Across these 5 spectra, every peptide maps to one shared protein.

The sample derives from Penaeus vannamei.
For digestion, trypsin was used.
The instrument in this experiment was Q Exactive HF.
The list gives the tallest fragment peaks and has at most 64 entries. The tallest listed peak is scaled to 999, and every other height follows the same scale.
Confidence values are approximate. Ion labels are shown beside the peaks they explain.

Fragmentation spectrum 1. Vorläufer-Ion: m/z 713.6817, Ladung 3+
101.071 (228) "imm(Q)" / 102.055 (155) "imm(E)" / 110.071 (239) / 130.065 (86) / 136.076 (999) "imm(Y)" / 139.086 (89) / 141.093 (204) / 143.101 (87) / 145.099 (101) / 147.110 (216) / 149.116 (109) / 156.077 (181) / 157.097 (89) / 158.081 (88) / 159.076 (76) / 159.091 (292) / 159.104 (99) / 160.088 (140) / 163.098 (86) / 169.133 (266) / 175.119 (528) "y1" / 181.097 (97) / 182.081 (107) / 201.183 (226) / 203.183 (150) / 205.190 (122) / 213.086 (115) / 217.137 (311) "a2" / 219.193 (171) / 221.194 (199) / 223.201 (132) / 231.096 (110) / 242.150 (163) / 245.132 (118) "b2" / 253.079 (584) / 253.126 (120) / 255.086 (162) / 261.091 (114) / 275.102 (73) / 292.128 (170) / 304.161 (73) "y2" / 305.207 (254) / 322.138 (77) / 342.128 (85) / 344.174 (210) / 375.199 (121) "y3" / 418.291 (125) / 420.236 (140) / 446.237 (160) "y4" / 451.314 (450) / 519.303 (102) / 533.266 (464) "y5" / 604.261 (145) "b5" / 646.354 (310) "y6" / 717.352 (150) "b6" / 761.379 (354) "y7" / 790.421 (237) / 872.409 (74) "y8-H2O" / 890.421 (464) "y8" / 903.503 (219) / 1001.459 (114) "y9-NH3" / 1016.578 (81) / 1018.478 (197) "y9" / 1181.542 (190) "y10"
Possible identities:
1. IMETELLQYQEDLSAAER: 99%

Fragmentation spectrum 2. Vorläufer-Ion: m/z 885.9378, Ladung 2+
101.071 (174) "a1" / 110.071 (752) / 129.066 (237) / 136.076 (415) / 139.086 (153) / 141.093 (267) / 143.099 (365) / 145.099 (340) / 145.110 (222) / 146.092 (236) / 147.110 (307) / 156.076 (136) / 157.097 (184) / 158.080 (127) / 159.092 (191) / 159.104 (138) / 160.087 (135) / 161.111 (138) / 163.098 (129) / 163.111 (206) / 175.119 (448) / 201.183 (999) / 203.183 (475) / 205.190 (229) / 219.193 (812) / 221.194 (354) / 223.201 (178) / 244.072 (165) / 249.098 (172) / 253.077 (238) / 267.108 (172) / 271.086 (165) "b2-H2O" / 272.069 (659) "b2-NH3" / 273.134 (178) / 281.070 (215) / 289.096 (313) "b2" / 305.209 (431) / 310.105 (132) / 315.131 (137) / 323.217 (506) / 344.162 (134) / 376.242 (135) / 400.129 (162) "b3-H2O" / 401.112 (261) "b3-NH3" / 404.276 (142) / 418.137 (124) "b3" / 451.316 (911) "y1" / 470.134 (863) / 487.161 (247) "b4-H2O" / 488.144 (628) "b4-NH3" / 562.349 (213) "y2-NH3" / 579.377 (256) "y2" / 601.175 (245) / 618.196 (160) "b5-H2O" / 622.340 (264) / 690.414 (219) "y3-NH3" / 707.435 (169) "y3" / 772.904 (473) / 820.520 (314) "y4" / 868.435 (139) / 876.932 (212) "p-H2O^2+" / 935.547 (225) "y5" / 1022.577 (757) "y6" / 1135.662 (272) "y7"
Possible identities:
1. QC(+57.02)ESMISDLQQK(+304.21): 99%

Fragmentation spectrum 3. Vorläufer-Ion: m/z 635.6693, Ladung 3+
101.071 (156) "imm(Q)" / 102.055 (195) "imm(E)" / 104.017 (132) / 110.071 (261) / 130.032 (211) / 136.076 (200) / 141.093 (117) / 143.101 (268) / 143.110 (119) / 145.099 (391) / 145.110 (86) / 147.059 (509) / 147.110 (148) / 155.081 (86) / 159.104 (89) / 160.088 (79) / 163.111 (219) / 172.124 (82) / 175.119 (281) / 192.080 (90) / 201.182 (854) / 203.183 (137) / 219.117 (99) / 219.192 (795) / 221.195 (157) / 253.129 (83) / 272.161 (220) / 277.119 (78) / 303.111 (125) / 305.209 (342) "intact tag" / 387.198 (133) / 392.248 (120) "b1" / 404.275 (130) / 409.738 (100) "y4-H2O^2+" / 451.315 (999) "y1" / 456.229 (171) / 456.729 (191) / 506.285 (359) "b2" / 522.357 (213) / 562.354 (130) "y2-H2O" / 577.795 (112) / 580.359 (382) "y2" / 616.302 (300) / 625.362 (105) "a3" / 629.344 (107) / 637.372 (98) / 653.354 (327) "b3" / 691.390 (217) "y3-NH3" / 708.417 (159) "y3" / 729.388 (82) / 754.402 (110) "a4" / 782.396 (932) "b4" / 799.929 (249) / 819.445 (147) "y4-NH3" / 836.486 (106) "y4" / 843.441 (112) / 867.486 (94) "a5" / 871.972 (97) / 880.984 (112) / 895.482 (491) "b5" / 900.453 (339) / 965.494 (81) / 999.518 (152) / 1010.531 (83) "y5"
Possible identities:
1. (+304.21)-SNFELC(+71.04)QQEK(+304.21): 90%

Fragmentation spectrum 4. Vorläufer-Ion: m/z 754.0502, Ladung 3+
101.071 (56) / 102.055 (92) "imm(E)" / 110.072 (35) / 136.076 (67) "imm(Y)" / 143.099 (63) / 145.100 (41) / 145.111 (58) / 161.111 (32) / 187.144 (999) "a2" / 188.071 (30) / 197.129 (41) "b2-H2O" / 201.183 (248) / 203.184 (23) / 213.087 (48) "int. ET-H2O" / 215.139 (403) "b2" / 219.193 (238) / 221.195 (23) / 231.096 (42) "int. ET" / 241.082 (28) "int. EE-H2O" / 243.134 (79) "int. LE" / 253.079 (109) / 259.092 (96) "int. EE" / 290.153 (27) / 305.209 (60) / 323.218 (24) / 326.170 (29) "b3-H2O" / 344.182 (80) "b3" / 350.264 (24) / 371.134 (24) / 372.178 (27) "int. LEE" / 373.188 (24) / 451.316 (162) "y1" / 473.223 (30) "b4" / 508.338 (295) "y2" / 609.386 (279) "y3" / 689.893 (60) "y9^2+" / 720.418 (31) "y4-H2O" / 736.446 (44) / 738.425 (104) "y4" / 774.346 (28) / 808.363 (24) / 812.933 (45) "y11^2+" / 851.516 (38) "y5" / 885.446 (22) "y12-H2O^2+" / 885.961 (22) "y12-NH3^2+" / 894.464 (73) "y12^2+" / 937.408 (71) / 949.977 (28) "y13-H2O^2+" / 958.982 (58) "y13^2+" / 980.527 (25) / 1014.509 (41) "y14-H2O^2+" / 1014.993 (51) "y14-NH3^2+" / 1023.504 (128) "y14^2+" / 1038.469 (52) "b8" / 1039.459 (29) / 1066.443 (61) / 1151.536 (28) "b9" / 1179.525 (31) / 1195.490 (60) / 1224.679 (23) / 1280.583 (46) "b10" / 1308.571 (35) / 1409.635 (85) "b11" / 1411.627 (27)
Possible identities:
1. TLEEYMDRIEELETGK(+304.21): 99%

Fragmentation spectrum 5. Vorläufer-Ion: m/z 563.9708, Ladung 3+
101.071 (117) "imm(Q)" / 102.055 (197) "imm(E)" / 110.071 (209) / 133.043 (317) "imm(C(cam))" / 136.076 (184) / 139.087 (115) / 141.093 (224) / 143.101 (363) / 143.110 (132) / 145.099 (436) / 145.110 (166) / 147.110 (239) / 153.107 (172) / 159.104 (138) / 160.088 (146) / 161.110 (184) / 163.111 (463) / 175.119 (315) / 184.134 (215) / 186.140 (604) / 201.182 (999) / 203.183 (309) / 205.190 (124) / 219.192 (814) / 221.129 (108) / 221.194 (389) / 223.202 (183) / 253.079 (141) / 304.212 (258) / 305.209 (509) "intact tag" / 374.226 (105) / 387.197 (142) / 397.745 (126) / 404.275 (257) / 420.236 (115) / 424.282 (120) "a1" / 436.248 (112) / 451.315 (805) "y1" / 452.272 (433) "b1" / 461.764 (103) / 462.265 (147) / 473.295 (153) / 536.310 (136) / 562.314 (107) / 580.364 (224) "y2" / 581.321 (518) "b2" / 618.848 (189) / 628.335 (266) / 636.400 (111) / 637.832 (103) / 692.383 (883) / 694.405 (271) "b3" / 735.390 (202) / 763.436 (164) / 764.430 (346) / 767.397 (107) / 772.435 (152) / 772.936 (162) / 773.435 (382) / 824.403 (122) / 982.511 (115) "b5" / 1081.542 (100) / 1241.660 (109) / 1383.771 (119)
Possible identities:
1. (+304.21)-FELC(+57.02)QQEK(+304.21): 99%

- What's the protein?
  Putative myosin heavy chain, non-muscle-like (C7M84_023302, A0A3R7MQU7).

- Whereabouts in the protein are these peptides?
  QCESMISDLQQK (785-796), SNFELCQQEK (991-1000), FELCQQEK (993-1000), TLEEYMDRIEELETGK (1020-1035), IMETELLQYQEDLSAAER (1213-1230).

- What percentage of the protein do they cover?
  covered=56; length=1500 residues; coverage=4%